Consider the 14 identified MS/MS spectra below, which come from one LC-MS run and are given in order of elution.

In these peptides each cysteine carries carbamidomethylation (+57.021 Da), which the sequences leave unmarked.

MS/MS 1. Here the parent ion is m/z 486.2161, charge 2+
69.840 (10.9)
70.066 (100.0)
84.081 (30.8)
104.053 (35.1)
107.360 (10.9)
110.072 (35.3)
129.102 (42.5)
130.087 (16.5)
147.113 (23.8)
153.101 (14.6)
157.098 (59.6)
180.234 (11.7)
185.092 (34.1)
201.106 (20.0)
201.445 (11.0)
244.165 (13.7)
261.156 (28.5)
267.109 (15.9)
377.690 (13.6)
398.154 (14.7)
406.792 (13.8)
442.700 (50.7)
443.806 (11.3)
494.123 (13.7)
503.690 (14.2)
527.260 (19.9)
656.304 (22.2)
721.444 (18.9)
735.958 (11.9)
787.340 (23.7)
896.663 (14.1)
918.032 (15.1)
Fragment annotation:
70.066	Imm-P
157.098	a2
442.700	y7(2+)
129.102	y1-18
110.072	Imm-H
104.053	Imm-M
185.092	b2
84.081	Imm-K-17
261.156	y2
147.113	y1
787.340	y6
656.304	y5
527.260	y4
130.087	y1-17
267.109	int(EH)
Shortlist:
* SPMEHENK	high, 99%
Mods: none
Matched intensity: 70%
Residues whose order the peaks leave open: H5-E6

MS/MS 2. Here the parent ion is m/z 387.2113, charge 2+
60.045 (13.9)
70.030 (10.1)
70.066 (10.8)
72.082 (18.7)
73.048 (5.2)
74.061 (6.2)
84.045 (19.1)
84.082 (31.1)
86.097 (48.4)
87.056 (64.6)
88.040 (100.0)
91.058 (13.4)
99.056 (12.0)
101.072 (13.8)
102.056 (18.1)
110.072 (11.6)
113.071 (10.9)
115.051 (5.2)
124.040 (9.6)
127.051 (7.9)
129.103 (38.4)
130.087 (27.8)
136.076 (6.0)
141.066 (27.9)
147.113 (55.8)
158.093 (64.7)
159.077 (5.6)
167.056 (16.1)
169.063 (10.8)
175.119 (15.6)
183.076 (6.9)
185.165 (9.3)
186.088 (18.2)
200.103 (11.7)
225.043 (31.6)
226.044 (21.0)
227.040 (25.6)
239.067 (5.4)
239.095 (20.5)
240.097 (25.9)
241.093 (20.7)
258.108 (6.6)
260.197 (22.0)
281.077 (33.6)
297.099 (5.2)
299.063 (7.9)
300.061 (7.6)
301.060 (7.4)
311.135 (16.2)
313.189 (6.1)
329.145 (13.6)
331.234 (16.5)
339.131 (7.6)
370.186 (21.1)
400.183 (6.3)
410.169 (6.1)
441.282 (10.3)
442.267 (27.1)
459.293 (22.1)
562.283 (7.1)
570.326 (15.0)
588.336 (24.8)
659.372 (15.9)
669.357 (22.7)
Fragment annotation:
158.093	a2
87.056	a1
147.113	y1
86.097	Imm-L/I
129.103	y1-18
84.082	Imm-K-17
130.087	y1-17
442.267	y4-17
588.336	y5
459.293	y4
260.197	y2
84.045	Imm-E-18
186.088	b2
102.056	Imm-E
331.234	y3
311.135	int(AEQ-18)
659.372	y6
570.326	y5-18
101.072	Imm-Q
329.145	int(AEQ)
169.063	b2-17
441.282	y4-18
400.183	int(AEQA)
313.189	int(QAL)
Shortlist:
* NAEQALK	high, 99%
Mods: none
Matched intensity: 50%
Residues whose order the peaks leave open: none

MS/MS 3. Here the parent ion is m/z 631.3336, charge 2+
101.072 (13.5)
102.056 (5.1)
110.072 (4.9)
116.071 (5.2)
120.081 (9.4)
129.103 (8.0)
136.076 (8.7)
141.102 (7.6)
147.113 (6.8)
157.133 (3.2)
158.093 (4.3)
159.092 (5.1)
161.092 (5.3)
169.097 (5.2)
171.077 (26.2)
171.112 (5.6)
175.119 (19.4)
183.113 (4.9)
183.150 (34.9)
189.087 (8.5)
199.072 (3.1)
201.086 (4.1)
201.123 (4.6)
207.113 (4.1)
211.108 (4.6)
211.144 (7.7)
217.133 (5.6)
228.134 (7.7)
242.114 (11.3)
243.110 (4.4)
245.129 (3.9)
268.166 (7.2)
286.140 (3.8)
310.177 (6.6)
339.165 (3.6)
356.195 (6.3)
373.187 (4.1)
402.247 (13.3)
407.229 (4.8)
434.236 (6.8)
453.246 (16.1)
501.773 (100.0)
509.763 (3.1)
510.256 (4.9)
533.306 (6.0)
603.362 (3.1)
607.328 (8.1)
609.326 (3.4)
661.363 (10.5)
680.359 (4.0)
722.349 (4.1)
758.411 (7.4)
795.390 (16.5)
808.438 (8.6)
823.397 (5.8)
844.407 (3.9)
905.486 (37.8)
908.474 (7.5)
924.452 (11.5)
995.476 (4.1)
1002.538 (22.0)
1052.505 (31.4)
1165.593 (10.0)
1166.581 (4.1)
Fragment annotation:
501.773	y9(2+)
905.486	y8
171.077	b2-18
1002.538	y9
175.119	y1
453.246	y8(2+)
101.072	Imm-Q
242.114	b3-18
661.363	y6
120.081	Imm-F
808.438	y7
189.087	b2
228.134	int(QV)
141.102	int(AP-28)
434.236	y4
533.306	y5
217.133	int(PF-28)
161.092	a2
169.097	int(AP)
158.093	y1-17
373.187	int(PFQ)
245.129	int(PF)
339.165	b4-18
Shortlist:
* TSAPPFQVSTAR	high, 99%
Mods: none
Matched intensity: 53%
Residues whose order the peaks leave open: T1-S2, S9-A11

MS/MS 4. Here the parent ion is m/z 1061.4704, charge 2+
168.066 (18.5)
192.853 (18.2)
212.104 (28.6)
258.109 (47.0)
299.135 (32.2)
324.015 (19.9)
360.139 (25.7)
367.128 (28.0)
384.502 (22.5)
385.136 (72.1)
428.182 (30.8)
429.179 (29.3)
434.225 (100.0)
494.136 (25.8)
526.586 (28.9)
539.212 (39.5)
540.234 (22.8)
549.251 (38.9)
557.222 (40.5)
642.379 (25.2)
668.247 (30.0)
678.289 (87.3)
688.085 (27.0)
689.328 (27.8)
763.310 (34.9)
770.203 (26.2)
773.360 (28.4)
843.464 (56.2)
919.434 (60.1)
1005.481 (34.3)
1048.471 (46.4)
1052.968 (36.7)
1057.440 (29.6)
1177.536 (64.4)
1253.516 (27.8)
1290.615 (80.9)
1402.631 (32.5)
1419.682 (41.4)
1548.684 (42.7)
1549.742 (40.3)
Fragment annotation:
434.225	y4
678.289	y6
1290.615	y12
385.136	b4-17
1177.536	y11
919.434	y9
258.109	b2
1048.471	y10
1548.684	y14
557.222	b6-17
549.251	y5
1052.968	parent-17(2+)
1402.631	y13-17
1057.440	b10-17
773.360	y7-18
360.139	int(TEE)
Shortlist:
* QESGATEELEEGAIEDGTEK	fairly high, 90%
Mods: none
Matched intensity: 54%
Residues whose order the peaks leave open: Q1-E2, S3-T6, G12-I14, G17-K20

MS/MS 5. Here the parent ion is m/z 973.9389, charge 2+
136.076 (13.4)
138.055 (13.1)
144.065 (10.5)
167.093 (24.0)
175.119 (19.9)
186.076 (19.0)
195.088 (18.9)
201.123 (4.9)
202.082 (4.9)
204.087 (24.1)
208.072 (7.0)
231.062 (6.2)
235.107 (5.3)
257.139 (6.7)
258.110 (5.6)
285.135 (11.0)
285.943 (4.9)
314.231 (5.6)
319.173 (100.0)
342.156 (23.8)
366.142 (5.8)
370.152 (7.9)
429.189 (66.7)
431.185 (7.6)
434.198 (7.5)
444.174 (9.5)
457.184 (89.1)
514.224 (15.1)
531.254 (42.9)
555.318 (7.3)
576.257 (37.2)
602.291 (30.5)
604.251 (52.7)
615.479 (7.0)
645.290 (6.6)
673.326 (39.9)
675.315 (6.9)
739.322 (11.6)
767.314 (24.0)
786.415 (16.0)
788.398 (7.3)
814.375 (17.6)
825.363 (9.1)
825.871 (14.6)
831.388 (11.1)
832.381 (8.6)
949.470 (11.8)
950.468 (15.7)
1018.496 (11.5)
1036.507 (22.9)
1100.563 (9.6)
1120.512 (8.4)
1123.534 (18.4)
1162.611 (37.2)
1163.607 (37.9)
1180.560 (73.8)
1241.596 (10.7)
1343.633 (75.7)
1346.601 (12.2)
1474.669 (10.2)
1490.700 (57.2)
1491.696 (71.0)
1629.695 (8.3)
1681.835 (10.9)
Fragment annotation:
319.173	y3
457.184	b4
1343.633	y13
1180.560	y12
1491.696	y14 M+1
429.189	a4
1490.700	y14
604.251	b5
531.254	y5
673.326	y7
576.257	a5
602.291	y6
167.093	int(GH-28)
767.314	b6
342.156	int(FGH)
1036.507	y10
175.119	y1
195.088	int(GH)
1123.534	y11
814.375	y15(2+)
786.415	y8
514.224	y5-17
136.076	Imm-Y
949.470	y9
739.322	a6
1018.496	y10-18
285.135	int(HF)
434.198	y4
257.139	int(HF-28)
235.107	a2
Shortlist:
* DFGHFYGSSYIAAPDGSR	high, 99%
Mods: none
Matched intensity: 73%
Residues whose order the peaks leave open: D1-G3, G16-S17

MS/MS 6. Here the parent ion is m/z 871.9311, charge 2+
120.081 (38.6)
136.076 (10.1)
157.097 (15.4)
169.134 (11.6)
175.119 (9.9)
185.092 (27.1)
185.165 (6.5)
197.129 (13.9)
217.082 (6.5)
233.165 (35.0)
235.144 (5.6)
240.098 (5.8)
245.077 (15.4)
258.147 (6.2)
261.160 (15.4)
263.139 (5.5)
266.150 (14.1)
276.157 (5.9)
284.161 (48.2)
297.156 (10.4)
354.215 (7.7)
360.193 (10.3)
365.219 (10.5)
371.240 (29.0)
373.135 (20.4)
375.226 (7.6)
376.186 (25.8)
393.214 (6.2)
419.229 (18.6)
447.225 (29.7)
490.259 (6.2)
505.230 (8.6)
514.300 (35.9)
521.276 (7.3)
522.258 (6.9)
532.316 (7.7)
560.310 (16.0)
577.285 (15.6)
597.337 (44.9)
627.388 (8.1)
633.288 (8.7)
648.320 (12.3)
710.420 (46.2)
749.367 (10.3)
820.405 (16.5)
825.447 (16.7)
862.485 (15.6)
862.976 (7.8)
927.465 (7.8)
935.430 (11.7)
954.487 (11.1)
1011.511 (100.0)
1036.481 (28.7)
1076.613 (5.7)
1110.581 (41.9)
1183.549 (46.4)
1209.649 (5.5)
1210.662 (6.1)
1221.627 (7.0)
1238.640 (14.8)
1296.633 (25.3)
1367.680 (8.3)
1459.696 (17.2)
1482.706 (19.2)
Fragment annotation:
284.161	b3
1183.549	y11
120.081	Imm-F
447.225	b4
1036.481	y10
185.092	b2
1296.633	y12
419.229	a4
1459.696	y13
820.405	y8
560.310	b5
577.285	y5
157.097	a2
266.150	b3-18
648.320	y6
935.430	y9
360.193	int(PVY)
749.367	y7
136.076	Imm-Y
532.316	a5
375.226	y3
258.147	y2-18
276.157	y2
Shortlist:
* SPVYLFTDATASDVEK	high, 99%
Mods: none
Matched intensity: 39%
Residues whose order the peaks leave open: S1-P2, S12-D13, E15-K16
Probably mixed in: FLDEQVGEDLPEPVR [z=2] - y1 175.119, b2 261.160, y3 371.240, b3 376.186, b4 505.230, y5 597.337, b5 633.288, y6 710.420, y7 825.447, y8 954.487, y9 1011.511, y10 1110.581, y11 1238.640, y12 1367.680, y13 1482.706

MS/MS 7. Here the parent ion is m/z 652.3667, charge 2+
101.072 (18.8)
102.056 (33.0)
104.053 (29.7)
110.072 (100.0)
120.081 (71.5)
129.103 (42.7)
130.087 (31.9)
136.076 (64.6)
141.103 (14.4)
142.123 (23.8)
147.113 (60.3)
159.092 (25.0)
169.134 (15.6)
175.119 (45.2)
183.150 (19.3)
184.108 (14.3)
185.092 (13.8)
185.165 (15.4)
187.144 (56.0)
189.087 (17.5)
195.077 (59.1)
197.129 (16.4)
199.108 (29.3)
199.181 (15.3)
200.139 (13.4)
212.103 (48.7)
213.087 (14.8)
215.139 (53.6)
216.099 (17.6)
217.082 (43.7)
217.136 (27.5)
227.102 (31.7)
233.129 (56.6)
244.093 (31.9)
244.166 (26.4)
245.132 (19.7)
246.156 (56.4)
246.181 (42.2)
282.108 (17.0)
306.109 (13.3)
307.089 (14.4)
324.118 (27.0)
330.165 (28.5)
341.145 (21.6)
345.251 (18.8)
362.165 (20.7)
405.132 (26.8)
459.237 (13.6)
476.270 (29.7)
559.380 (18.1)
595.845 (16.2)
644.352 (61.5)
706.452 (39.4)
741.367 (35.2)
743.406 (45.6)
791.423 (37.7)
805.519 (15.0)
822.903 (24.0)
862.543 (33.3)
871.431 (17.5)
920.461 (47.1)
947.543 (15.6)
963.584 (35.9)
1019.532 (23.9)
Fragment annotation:
120.081	Imm-F
147.113	y1
195.077	b2-17
212.103	b2
129.103	y1-18
246.181	y2
706.452	y6
963.584	y9
862.543	y8
102.056	Imm-E
130.087	y1-17
324.118	b3-17
341.145	b3
345.251	y3
559.380	y5
805.519	y7
184.108	a2
Shortlist:
* NPETGVFTLVVK	high, 99%
Mods: none
Matched intensity: 30%
Residues whose order the peaks leave open: N1-P2, T8-L9

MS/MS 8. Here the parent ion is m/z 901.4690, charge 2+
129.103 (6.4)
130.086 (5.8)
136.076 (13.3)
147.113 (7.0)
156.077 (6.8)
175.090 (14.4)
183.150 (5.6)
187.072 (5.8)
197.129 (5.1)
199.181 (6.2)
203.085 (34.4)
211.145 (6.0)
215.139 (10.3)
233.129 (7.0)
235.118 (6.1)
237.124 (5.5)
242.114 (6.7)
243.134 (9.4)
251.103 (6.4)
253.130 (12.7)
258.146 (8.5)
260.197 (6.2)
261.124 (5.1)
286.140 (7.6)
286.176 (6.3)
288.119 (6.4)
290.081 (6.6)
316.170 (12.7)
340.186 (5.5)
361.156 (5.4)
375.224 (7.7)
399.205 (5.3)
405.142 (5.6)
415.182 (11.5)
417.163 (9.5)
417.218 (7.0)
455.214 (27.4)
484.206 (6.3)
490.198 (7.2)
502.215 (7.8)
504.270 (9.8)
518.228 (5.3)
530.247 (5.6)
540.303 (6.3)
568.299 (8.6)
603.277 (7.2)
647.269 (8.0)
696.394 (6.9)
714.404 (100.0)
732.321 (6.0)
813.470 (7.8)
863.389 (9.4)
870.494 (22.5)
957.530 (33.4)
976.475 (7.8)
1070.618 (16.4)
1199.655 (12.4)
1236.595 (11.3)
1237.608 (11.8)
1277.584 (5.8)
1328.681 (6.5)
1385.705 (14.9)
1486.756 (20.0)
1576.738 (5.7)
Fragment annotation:
714.404	y6
203.085	b2
957.530	y9
455.214	int(PLED)
870.494	y8
1486.756	y14
1070.618	y10
1385.705	y13
175.090	a2
316.170	b3
1199.655	y11
215.139	int(IT)
504.270	y4
417.163	int(TGEE)
243.134	int(EL)
568.299	int(PLEDL)
258.146	int(LSG)
813.470	y7
375.224	y3
603.277	b6
417.218	b4
147.113	y1
696.394	y6-18
1328.681	y12
288.119	int(TGE)
129.103	y1-18
286.176	int(AIT)
260.197	y2
211.145	int(PL)
732.321	b7
130.086	y1-17
187.072	int(GE)
183.150	int(PL-28)
340.186	int(PLE)
399.205	b4-18
197.129	int(VP)
Shortlist:
* MAITGEELSGVPLEDLK	high, 99%
Mods: none
Matched intensity: 70%
Residues whose order the peaks leave open: M1-A2, P12-L13
Probably mixed in: CELSSTTQTDINLPYITMDQSGPK [z=3] - b2 290.081, b4 490.198, y8 863.389, y9 976.475, y11 1236.595

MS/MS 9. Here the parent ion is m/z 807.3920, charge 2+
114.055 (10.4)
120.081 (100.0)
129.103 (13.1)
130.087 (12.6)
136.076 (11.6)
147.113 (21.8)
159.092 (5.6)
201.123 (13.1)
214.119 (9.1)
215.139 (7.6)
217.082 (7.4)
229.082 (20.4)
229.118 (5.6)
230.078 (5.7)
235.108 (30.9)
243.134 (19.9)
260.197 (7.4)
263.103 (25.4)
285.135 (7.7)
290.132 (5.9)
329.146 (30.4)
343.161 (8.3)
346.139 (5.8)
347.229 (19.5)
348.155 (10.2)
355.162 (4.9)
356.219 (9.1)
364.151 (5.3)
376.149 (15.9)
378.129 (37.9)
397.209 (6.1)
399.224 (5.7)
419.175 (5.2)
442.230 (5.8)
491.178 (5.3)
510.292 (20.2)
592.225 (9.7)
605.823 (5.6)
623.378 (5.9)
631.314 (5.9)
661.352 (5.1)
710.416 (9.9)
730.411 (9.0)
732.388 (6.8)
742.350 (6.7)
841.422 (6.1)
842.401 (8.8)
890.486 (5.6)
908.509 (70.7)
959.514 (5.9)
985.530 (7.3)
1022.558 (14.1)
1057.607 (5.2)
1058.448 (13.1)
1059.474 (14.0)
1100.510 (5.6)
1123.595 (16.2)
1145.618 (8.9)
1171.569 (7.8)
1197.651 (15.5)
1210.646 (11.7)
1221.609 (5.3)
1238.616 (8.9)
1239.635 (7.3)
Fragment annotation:
120.081	Imm-F
908.509	y8
378.129	int(DFD)
235.108	int(DF-28)
263.103	int(DF)
147.113	y1
229.082	b2
510.292	y4
347.229	y3
1123.595	y10
376.149	b3
1022.558	y9
129.103	y1-18
201.123	int(SL)
130.087	y1-17
136.076	Imm-Y
114.055	b1
348.155	a3
710.416	y6
592.225	b5
1238.616	y11
217.082	int(DT)
260.197	y2
742.350	y13-17(2+)
623.378	y5
346.139	int(FDT-18)
399.224	int(PTSL)
1221.609	y11-17
364.151	int(FDT)
491.178	b4
Shortlist:
* [Acetyl]-ADFDTNPTSLYSIK	high, 99%
Mods: acetylation on the N-terminus
Matched intensity: 65%
Residues whose order the peaks leave open: P7-T8

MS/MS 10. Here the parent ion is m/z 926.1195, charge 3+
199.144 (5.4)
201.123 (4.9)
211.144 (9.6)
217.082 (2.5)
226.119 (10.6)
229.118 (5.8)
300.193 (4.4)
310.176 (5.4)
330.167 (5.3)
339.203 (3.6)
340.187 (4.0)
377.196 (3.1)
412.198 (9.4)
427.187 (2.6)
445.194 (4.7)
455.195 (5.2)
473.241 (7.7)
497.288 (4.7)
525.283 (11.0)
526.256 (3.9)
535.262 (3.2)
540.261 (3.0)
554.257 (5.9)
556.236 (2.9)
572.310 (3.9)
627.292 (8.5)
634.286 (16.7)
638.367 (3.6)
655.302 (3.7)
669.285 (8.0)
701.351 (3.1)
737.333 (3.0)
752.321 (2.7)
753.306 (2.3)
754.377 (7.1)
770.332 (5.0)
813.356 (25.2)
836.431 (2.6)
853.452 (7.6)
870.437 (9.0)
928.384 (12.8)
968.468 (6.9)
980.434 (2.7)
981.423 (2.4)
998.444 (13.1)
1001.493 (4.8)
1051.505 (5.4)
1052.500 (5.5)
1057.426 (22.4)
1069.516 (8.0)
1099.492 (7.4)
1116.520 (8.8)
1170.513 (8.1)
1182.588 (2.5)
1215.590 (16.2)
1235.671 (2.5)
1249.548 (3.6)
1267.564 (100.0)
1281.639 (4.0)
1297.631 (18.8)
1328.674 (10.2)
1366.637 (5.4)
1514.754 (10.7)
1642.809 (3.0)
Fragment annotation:
1267.564	y11
813.356	y7
1057.426	y9
1297.631	b12
634.286	y11(2+)
928.384	y8
211.144	int(PI)
627.292	y5
1170.513	y10
669.285	int(PNNEVD)
1069.516	b10
853.452	b8
754.377	b7
968.468	b9
554.257	int(PNNEV)
229.118	int(EV)
1052.500	b10-17
1051.505	b10-18
199.144	b2
1366.637	y12
330.167	int(DTI)
201.123	int(VT)
445.194	int(EVDT)
300.193	b3
340.187	int(PIE)
1249.548	y11-18
377.196	y3
540.261	y4
217.082	int(DT)
Shortlist:
* VVTPNNEVDTIDIVPIEDGESYAMR	high, 99%
Mods: none
Matched intensity: 62%
Residues whose order the peaks leave open: P4-E7, I11-D12, G19-E20, A23-R25

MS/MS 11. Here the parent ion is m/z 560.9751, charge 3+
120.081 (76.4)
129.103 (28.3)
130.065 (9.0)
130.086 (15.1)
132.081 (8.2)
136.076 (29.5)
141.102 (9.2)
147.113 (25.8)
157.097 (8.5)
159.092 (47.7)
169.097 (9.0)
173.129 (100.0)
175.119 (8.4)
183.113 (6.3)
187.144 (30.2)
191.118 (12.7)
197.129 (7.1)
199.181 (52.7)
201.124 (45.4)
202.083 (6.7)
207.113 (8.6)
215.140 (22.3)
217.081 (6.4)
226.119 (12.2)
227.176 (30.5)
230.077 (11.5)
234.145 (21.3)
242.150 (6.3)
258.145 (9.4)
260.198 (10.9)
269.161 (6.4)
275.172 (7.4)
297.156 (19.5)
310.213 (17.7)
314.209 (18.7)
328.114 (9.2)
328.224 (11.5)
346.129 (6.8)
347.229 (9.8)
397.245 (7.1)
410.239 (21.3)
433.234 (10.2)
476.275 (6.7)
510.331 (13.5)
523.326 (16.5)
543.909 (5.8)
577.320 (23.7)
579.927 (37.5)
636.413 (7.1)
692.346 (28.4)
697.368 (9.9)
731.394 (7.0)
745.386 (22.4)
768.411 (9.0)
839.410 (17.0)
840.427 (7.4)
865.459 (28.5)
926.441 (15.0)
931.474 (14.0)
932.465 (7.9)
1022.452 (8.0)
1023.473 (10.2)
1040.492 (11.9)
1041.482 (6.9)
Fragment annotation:
173.129	a2
120.081	Imm-F
201.124	b2
692.346	y6
129.103	y1-18
147.113	y1
577.320	y5
234.145	y2
314.209	b3
310.213	int(IIT-18)
839.410	y7
130.086	y1-17
926.441	y8
510.331	b5-18
1040.492	y9
328.224	int(IIT)
1023.473	y9-17
347.229	y3
476.275	y4
183.113	b2-18
Shortlist:
* SIIITINSFDTELSK	high, 99%
Mods: none
Matched intensity: 44%
Residues whose order the peaks leave open: S1-I2, I4-I6

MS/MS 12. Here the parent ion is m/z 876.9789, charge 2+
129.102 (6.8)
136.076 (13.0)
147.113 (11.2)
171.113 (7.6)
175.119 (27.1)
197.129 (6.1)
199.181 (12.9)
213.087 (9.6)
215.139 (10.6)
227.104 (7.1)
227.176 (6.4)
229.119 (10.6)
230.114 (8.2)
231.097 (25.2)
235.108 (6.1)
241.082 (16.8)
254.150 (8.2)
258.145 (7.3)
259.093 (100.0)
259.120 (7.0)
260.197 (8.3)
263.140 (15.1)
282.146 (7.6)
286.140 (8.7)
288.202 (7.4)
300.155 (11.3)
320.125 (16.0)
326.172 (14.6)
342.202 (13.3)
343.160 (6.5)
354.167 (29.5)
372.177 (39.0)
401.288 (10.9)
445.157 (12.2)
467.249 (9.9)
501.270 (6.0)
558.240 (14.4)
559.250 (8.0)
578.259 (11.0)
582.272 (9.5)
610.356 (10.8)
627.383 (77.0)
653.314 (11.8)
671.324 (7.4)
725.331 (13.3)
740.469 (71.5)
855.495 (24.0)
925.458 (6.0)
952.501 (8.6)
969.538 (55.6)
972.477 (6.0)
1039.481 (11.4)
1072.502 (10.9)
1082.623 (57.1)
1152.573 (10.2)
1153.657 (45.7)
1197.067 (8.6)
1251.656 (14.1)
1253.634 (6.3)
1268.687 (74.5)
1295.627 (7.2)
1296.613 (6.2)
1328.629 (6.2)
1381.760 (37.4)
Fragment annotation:
259.093	b2
627.383	y5
1268.687	y11
740.469	y6
1082.623	y9
969.538	y8
1153.657	y10
372.177	b3
1381.760	y12
354.167	b3-18
175.119	y1
231.097	a2
855.495	y7
241.082	b2-18
326.172	int(DLP)
1251.656	y11-17
342.202	int(IID)
199.181	int(II-28)
653.314	b6-18
300.155	int(IDA)
401.288	y3
610.356	y5-17
229.119	int(ID)
467.249	b4-18
582.272	b5-18
288.202	y2
671.324	b6
227.104	int(PE)
343.160	int(LND)
227.176	int(II)
Shortlist:
* EEIIDALNDLPELIR	high, 99%
Mods: none
Matched intensity: 73%
Residues whose order the peaks leave open: P11-E12

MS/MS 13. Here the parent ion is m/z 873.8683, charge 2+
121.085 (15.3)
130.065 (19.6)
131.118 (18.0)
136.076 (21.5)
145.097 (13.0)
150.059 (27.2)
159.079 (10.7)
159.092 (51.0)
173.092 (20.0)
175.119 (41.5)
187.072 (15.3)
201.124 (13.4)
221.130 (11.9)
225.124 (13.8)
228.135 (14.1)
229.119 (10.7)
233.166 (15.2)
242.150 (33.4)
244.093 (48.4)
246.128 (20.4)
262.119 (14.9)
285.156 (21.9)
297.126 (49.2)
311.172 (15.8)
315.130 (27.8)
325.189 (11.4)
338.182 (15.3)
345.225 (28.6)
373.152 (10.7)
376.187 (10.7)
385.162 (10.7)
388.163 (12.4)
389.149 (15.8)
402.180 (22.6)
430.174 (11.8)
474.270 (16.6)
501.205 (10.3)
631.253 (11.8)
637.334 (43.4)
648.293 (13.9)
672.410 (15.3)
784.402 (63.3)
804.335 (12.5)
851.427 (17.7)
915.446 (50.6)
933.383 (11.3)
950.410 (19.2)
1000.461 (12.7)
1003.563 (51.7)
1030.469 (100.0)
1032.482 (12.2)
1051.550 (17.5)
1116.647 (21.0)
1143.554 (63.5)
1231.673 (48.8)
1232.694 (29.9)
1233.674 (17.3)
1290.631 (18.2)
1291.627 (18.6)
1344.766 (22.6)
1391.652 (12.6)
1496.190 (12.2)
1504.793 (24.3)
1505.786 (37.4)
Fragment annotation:
159.092	Imm-W
297.126	y2
150.059	y1
173.092	b2
950.410	b8
145.097	a2
804.335	b7-17
933.383	b8-17
Shortlist:
* TAFNCLNEWADQFM	fairly high, 90%
Mods: only the fixed ones
Matched intensity: 13%
Residues whose order the peaks leave open: T1-A2, F3-E8, W9-Q12
Probably mixed in: LNGLNGSNETETTFIDMFYEGLR [z=3] - y1 175.119, b2 228.135, b3 285.156, y3 345.225, y4 474.270, y5 637.334, y6 784.402, y8 1030.469, y9 1143.554

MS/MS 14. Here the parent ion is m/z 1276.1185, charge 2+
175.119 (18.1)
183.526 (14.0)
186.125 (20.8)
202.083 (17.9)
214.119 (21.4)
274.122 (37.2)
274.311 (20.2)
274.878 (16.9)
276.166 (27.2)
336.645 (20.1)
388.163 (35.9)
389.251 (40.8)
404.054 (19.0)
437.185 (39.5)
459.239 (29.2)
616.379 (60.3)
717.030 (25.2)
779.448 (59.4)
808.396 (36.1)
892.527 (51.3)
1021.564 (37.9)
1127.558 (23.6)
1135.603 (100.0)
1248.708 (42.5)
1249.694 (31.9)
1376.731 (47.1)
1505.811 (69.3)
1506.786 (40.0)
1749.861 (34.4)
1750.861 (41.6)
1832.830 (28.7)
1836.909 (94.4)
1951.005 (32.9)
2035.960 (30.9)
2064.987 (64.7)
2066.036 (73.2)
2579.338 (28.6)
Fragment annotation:
1135.603	y9
1836.909	y15
1505.811	y12
2064.987	y17
616.379	y5
779.448	y6
892.527	y7
1376.731	y11
1248.708	y10
1750.861	y14 M+1
389.251	y3
1021.564	y8
274.122	b2
388.163	b3
1749.861	y14
276.166	y2
214.119	int(NV)
186.125	int(NV-28)
175.119	y1
202.083	int(SN)
Shortlist:
* WSNVDLSDEEQLNELYNLLTR	high, 99%
Mods: none
Matched intensity: 64%
Residues whose order the peaks leave open: W1-S2, D5-L6, D8-E9, N17-L18

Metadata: Enzyme used for proteolysis: trypsin. The fragments were produced by HCD.